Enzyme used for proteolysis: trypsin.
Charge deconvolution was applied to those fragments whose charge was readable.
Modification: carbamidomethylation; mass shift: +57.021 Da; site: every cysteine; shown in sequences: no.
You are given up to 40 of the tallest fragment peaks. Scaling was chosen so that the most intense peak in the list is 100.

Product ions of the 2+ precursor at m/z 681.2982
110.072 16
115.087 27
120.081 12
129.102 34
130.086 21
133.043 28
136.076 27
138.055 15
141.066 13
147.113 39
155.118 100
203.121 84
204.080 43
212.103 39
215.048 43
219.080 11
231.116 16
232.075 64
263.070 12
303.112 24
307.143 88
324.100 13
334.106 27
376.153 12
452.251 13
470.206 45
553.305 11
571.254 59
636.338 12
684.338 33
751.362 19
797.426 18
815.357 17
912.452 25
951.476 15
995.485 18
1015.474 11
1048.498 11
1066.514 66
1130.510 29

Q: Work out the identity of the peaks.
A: 307.143 y2; 232.075 b2; 571.254 y4; 470.206 y3; 204.080 a2; 147.113 y1; 129.102 y1-H2O; 684.338 y5; 133.043 Imm-C(cam); 136.076 Imm-Y; 334.106 internal AM(+15.99)D; 912.452 y7; 303.112 b3; 130.086 y1-NH3; 995.485 y8-CH4SO; 797.426 y6; 324.100 internal YC; 376.153 internal M(+15.99)DL; 263.070 internal M(+15.99)D; 219.080 internal AM(+15.99)

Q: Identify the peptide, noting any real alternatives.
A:
* ACAM(+15.99)DLLTYCK (almost certain, 99%)

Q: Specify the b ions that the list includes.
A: b2 and b3.

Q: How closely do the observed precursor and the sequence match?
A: By calculation the m/z is 681.2985, which means an error of -0.5 ppm.